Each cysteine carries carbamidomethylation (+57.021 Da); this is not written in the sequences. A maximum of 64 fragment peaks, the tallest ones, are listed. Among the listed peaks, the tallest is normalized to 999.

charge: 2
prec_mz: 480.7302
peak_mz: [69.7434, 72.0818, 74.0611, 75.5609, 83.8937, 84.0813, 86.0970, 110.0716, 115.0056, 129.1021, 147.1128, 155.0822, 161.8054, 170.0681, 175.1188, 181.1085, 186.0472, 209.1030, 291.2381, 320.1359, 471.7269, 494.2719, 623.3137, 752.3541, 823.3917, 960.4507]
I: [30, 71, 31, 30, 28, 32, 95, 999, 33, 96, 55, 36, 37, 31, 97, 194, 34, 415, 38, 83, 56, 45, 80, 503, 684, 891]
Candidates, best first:
1) HAEEVYRG | 99%
Calculated monoisotopic mass: 959.4461 Da; Precursor error: -0.3 ppm; Matched intensity: 85%; Backbone bonds with an ion: 4 of 7; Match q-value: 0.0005
What each peak is: 72.0818 imm V, 110.0716 imm H, 181.1085 a2, 209.1030 b2, 320.1359 b3-H2O, 471.7269 parent-H2O(2+), 494.2719 y4, 623.3137 y5, 752.3541 y6, 823.3917 y7, 960.4507 parent

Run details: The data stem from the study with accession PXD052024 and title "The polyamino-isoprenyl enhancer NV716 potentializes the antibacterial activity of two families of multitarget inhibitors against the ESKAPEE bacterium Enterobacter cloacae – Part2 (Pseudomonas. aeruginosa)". The sample was prepared from Pseudomonas aeruginosa BWHPSA046. Conditions of this sample: strain: PAO1; material: total cell lysate; extract: streptavidin enrichment of desthiobiotin-clicked proteins. Digestion: trypsin. Tandem mass spectra were obtained on Q Exactive Plus. Multiply charged fragments may be listed at their singly charged m/z, since the data were charge-deconvoluted.